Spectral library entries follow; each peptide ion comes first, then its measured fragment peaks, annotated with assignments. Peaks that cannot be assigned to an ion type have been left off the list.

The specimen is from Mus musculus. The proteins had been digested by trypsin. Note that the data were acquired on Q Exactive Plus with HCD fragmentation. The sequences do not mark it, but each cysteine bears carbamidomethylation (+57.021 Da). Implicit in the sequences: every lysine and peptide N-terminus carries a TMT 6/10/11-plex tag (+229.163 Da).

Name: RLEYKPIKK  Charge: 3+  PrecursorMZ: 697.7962
<peaks>
pic 136.075 intensité 6 = imm Y
pic 230.169 intensité 77 = cleaved tag
pic 376.273 intensité 15 = y1
pic 386.270 intensité 18 = b1
pic 472.335 intensité 9 = y4^2+
pic 574.862 intensité 12 = b5^2+
pic 611.368 intensité 6 = b3-NH3
pic 628.396 intensité 15 = b3
pic 650.964 intensité 5 = y5^2+
pic 691.784 intensité 9 = precursor-H2O^3+
pic 692.120 intensité 100 = precursor-NH3^3+
pic 732.495 intensité 12 = y6^2+
pic 733.531 intensité 5 = y2
pic 853.558 intensité 11 = y8^2+
pic 858.560 intensité 6 = b8^2+
pic 943.664 intensité 14 = y4
</peaks>
Probability correct: 99%

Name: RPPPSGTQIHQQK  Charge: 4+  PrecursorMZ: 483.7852
<peaks>
pic 101.071 intensité 10 = imm Q
pic 110.072 intensité 100 = imm H
pic 230.170 intensité 43 = cleaved tag
pic 233.652 intensité 6 = b2-NH3^2+
pic 266.124 intensité 4 = int(HQ)
pic 376.276 intensité 29 = y1
pic 385.229 intensité 9 = y4^2+
pic 386.272 intensité 10 = b1
pic 411.246 intensité 3 = b6^2+
pic 434.249 intensité 4 = b10^3+
pic 461.770 intensité 10 = b7^2+
pic 476.935 intensité 4 = b11^3+
pic 477.271 intensité 5 = b11^3+ M+1
pic 479.528 intensité 11 = precursor-NH3^4+
pic 479.779 intensité 18 = precursor-NH3^4+ M+1
pic 487.307 intensité 11 = y2-NH3
pic 504.334 intensité 27 = y2
pic 516.792 intensité 5 = b8-H2O^2+
pic 525.798 intensité 68 = b8^2+
pic 582.340 intensité 26 = b9^2+
pic 615.367 intensité 14 = y3-NH3
pic 632.393 intensité 20 = y3
pic 650.871 intensité 5 = b10^2+
pic 769.451 intensité 7 = y4
pic 1022.592 intensité 4 = a8
pic 1050.589 intensité 7 = b8
</peaks>
Probability correct: 99%

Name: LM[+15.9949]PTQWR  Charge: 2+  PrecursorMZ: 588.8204
<peaks>
pic 112.087 intensité 2 = imm R-NH3
pic 158.092 intensité 5 = y1-NH3
pic 159.091 intensité 12 = imm W
pic 175.118 intensité 19 = y1
pic 230.169 intensité 30 = cleaved tag
pic 309.154 intensité 2 = int(PTQ-H2O)
pic 315.257 intensité 17 = a1
pic 327.164 intensité 2 = int(PTQ)
pic 343.252 intensité 14 = b1
pic 344.169 intensité 6 = y2-NH3
pic 361.196 intensité 2 = y2
pic 426.288 intensité 12 = b2-CH4SO
pic 489.254 intensité 2 = y3
pic 490.286 intensité 5 = b2
pic 556.821 intensité 100 = precursor-CH4SO^2+
pic 624.389 intensité 4 = b4-CH4SO
pic 687.353 intensité 6 = y5
pic 752.444 intensité 8 = b5-CH4SO
pic 770.390 intensité 10 = y6-CH4SO
</peaks>
Probability correct: 98%

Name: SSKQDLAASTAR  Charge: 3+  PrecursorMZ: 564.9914
<peaks>
pic 112.087 intensité 7 = imm R-NH3
pic 158.092 intensité 21 = y1-NH3
pic 175.118 intensité 58 = y1
pic 229.129 intensité 13 = y2-NH3
pic 230.169 intensité 96 = cleaved tag
pic 317.201 intensité 10 = b1
pic 502.791 intensité 100 = b5^2+
pic 505.272 intensité 8 = y5
pic 558.987 intensité 12 = precursor-H2O^3+
pic 559.329 intensité 30 = b6^2+
pic 576.309 intensité 11 = y6
pic 594.851 intensité 37 = b7^2+
pic 630.369 intensité 21 = b8^2+
pic 664.882 intensité 11 = b9-H2O^2+
pic 673.885 intensité 13 = b9^2+
pic 689.392 intensité 49 = y7
pic 715.404 intensité 9 = b10-H2O^2+
</peaks>
Probability correct: 99%

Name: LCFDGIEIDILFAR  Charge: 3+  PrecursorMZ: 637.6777
<peaks>
pic 102.055 intensité 14 = imm E
pic 120.081 intensité 42 = imm F
pic 157.108 intensité 3 = y1-H2O
pic 158.092 intensité 10 = y1-NH3
pic 175.118 intensité 40 = y1
pic 191.117 intensité 6 = int(FA-CO)
pic 199.180 intensité 5 = int(IL-CO)
pic 201.123 intensité 19 = int(ID-CO)
pic 215.138 intensité 14 = int(IE-CO)
pic 219.112 intensité 6 = int(FA)
pic 225.122 intensité 8 = int(IE-H2O)
pic 227.175 intensité 7 = int(IL)
pic 229.118 intensité 20 = int(ID)
pic 229.129 intensité 16 = y2-NH3
pic 230.169 intensité 23 = cleaved tag
pic 233.164 intensité 6 = int(LF-CO)
pic 243.133 intensité 5 = int(IE)
pic 246.155 intensité 14 = y2
pic 261.159 intensité 5 = int(LF)
pic 263.101 intensité 6 = int(FD)
pic 315.258 intensité 8 = a1
pic 320.123 intensité 4 = int(FDG)
pic 340.149 intensité 13 = int(EID-H2O)
pic 342.201 intensité 13 = int(IDI)
pic 343.253 intensité 24 = b1
pic 358.159 intensité 6 = int(EID)
pic 376.197 intensité 13 = y3-NH3
pic 393.223 intensité 35 = y3
pic 471.242 intensité 3 = int(IEID)
pic 475.288 intensité 7 = a2
pic 489.280 intensité 4 = y4-NH3
pic 503.283 intensité 46 = b2
pic 506.307 intensité 38 = y4
pic 619.390 intensité 51 = y5
pic 622.355 intensité 7 = a3
pic 650.351 intensité 11 = b3
pic 734.416 intensité 48 = y6
pic 765.377 intensité 50 = b4
pic 794.403 intensité 3 = a5
pic 822.398 intensité 100 = b5
pic 847.500 intensité 24 = y7
pic 907.487 intensité 16 = a6
pic 935.481 intensité 26 = b6
pic 958.532 intensité 7 = y8-H2O
pic 976.541 intensité 25 = y8
pic 1036.529 intensité 4 = a7
pic 1064.523 intensité 21 = b7
pic 1292.631 intensité 5 = b9
</peaks>
Probability correct: 99%